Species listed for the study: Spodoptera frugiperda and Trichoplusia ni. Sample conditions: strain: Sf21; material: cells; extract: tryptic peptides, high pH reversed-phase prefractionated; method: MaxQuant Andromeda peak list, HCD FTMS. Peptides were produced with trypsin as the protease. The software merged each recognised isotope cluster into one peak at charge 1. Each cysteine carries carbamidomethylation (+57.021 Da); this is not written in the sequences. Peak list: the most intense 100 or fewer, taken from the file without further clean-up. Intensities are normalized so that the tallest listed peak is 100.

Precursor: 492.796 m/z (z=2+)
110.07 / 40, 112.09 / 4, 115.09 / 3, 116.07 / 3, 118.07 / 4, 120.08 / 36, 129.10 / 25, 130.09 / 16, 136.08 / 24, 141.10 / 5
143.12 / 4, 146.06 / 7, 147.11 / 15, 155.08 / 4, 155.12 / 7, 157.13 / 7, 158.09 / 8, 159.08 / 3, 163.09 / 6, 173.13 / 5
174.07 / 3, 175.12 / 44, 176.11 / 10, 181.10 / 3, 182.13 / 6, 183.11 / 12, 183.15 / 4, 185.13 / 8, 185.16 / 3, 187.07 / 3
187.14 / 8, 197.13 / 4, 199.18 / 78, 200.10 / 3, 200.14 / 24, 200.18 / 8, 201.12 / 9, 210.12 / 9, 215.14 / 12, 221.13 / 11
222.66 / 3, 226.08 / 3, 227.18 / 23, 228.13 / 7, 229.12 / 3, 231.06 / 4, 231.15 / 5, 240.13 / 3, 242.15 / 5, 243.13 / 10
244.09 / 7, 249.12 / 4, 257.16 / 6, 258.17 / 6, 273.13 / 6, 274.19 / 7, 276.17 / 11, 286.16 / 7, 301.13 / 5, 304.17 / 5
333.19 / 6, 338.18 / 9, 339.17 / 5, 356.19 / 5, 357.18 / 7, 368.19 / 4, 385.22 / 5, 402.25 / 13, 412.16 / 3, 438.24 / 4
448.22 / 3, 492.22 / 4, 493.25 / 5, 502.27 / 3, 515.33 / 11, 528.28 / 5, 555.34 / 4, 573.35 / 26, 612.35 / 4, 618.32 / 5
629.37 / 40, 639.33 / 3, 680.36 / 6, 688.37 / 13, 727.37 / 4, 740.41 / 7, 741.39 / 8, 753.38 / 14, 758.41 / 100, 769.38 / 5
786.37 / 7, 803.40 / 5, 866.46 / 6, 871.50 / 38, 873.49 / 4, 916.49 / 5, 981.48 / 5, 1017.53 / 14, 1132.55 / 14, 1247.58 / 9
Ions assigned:
112.09 Imm-R-NH3
158.09 y1-NH3
175.12 y1
199.18 a2
200.18 a2 isotope
227.18 b2
257.16 y2-NH3
258.17 y4++
274.19 y2
339.17 internal-LEN-H2O
357.18 internal-LEN
385.22 y3-NH3
402.25 y3
515.33 y4
612.35 y5-NH3
629.37 y5
740.41 y6-H2O
741.39 y6-NH3
758.41 y6
871.50 y7
Call: ILENIQVR (99%)
Molecular formula: C43H77N13O13 | Explained intensity: 40% | Neutral mass: 983.577 Da | Cleavage: one end was not made by the enzyme